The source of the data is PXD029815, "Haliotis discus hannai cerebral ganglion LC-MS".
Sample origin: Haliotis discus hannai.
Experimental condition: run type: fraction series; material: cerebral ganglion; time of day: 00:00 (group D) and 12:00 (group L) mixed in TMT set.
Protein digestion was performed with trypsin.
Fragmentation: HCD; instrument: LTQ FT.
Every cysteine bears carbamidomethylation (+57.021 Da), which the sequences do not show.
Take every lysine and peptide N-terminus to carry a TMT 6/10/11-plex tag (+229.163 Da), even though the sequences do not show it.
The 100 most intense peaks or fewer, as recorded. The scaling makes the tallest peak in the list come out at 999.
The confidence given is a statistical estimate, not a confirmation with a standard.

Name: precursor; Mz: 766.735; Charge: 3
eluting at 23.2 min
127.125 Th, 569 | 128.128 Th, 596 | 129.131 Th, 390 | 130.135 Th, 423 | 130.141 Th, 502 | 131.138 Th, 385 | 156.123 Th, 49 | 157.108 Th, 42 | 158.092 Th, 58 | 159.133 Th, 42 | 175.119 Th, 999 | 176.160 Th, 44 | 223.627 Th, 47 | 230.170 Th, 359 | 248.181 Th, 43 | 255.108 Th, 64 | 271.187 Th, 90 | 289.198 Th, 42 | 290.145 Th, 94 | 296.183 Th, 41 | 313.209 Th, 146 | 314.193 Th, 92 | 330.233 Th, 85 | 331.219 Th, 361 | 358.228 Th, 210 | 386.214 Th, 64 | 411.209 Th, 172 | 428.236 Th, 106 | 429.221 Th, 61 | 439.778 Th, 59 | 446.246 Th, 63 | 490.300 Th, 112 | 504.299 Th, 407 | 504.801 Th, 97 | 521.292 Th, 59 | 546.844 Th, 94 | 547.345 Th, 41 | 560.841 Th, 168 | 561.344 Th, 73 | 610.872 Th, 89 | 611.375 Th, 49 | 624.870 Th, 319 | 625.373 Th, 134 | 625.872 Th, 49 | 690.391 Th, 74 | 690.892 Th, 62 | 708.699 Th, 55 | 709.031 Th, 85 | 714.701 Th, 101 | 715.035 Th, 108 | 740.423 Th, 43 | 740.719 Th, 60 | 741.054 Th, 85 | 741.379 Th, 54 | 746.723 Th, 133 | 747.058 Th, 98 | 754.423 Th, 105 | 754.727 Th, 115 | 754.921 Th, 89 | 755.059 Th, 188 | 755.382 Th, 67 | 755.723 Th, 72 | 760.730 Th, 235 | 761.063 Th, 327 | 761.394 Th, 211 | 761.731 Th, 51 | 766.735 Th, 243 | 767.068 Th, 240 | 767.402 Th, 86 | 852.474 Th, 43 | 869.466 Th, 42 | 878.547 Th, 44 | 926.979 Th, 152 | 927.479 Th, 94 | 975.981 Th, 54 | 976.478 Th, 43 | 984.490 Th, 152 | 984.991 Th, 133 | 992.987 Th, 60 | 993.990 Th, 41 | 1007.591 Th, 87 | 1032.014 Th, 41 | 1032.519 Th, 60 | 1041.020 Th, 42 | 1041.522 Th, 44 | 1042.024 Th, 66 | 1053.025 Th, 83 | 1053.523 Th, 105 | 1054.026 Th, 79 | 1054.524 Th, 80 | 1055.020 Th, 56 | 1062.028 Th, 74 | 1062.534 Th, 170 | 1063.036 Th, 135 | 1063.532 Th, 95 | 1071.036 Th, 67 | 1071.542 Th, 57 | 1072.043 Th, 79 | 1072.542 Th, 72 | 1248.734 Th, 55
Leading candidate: QYKEIQMQTEDDRR - high, 99%
Elemental formula: C91[13C]8H162N26[15N]2O32S
Monoisotopic mass: 2297.1840 Da
Intensity explained: 74%
Bond coverage: 12 of 13
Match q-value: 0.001
Source protein: Paramyosin (A0A286QYA2)
Measured neutral mass: 2297.183 Da
Order not fixed by the main ion series: T9-E10
Peaks accounted for:
  127.125 reporter ion
  128.128 reporter ion
  129.131 reporter ion
  130.135 reporter ion
  130.141 reporter ion
  131.138 reporter ion
  157.108 y1-H2O
  158.092 y1-NH3
  175.119 y1
  223.627 y3++
  230.170 whole tag
  313.209 y2-H2O
  314.193 y2-NH3
  330.233 a1
  331.219 y2
  358.228 b1
  428.236 y3-H2O
  429.221 y3-NH3
  439.778 b3++
  446.246 y3
  504.299 b4++
  504.801 b4++ M+1
  521.292 b2
  560.841 b5++
  561.344 b5++ M+1
  624.870 b6++
  625.373 b6++ M+1
  625.872 b6++ M+2
  690.391 b7++
  690.892 b7++ M+1
  754.423 b8++
  754.921 b8++ M+1
  760.730 p-H2O+++
  761.063 p-H2O+++ M+1
  761.394 p-H2O+++ M+2
  761.731 p-H2O+++ M+3
  766.735 p+++
  767.068 p+++ M+1
  767.402 p+++ M+2
  869.466 b10++
  878.547 b3
  926.979 b11++
  927.479 b11++ M+1
  975.981 b12-NH3++
  976.478 b12-NH3++ M+1
  984.490 b12++
  984.991 b12++ M+1
  1007.591 b4
  1062.534 b13++
  1063.036 b13++ M+1
  1063.532 b13++ M+2
  1248.734 b6